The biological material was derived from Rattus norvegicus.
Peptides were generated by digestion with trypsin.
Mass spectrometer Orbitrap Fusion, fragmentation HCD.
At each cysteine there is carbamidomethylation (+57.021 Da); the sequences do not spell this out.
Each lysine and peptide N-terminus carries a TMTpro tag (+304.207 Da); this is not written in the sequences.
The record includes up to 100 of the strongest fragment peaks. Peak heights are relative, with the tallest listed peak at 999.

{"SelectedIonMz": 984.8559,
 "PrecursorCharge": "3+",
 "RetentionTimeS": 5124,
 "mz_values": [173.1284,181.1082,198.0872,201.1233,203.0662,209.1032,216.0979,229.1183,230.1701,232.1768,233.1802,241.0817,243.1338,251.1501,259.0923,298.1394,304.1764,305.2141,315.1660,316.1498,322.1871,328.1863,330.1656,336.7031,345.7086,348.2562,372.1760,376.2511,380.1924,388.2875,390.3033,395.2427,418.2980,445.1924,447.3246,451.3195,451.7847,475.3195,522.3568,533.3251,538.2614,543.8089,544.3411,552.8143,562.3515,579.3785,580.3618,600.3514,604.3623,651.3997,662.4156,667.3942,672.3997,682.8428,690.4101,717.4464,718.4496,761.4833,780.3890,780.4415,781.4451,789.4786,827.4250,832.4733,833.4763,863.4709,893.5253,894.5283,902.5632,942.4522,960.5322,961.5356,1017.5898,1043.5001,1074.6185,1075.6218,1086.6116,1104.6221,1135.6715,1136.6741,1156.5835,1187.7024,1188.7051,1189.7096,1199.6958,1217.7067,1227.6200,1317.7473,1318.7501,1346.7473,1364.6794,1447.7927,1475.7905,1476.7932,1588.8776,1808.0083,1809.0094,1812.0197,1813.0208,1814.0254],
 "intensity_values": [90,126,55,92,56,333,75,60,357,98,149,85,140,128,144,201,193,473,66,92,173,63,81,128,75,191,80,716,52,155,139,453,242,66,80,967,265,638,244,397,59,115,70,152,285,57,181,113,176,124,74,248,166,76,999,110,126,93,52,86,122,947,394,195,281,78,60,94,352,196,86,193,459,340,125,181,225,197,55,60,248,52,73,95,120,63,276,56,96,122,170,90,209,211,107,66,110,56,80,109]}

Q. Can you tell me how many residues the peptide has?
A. Residue count: 21.

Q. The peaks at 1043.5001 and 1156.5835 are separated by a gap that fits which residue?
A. The interval measures 113.0834 and matches leucine or isoleucine (L/I), residue mass 113.0841.

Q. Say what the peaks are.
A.
m/z 690.4101: b(4)+
m/z 451.3195: y(1)+
m/z 789.4786: b(5)+
m/z 376.2511: b(1)+
m/z 475.3195: b(2)+
m/z 305.2141: tag ion
m/z 1017.5898: b(7)+
m/z 827.4250: y(4)+
m/z 902.5632: b(6)+
m/z 1043.5001: y(6)+
m/z 209.1032: HA internal
m/z 562.3515: b(3)+
m/z 1227.6200: y(8)+
m/z 667.3942: y(3)+
m/z 1156.5835: y(7)+
m/z 1086.6116: b(8)-H2O+
m/z 1476.7932: b(11)+ isotope
m/z 1475.7905: b(11)+
m/z 298.1394: LDS-H2O internal
m/z 1104.6221: b(8)+
m/z 942.4522: y(5)+
m/z 348.2562: a(1)+
m/z 580.3618: y(2)+
m/z 322.1871: IHA internal
m/z 1364.6794: y(9)+
m/z 672.3997: b(4)-H2O+
m/z 259.0923: EE internal
m/z 243.1338: LE internal
m/z 251.1501: IH internal
m/z 181.1082: HA-CO internal
m/z 1346.7473: b(10)+
m/z 1199.6958: b(9)-H2O+
m/z 1588.8776: b(12)+
m/z 1318.7501: a(10)+
m/z 1189.7096: a(9)+
m/z 761.4833: a(5)+
m/z 316.1498: LDS internal
m/z 201.1233: SL internal
m/z 173.1284: SL-CO internal
m/z 1447.7927: a(11)+
m/z 241.0817: EE-H2O internal
m/z 330.1656: SLE internal
m/z 372.1760: LEE internal
m/z 447.3246: a(2)+
m/z 863.4709: b(13)++
m/z 682.8428: y(9)++
m/z 216.0979: SQ internal
m/z 662.4156: a(4)+
m/z 544.3411: b(3)-H2O+
m/z 445.1924: DSLE internal
m/z 315.1660: VSQ internal
m/z 328.1863: VLD internal
m/z 1217.7067: b(9)+
m/z 229.1183: LD internal
m/z 203.0662: DS internal
m/z 198.0872: SQ-H2O internal
m/z 380.1924: EIH internal

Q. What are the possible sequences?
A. {"AVSQVLDSLEEIHALTDCSEK": 0.99}

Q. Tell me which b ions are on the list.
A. b1, b2, b3, b4, b5, b6, b7, b8, b9, b10, b11, b12 and b13.

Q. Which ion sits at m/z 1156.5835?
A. The ion at m/z 1156.5835 is y(7)+, corresponding to the last 7 residues (LTDCSEK), charge 1+.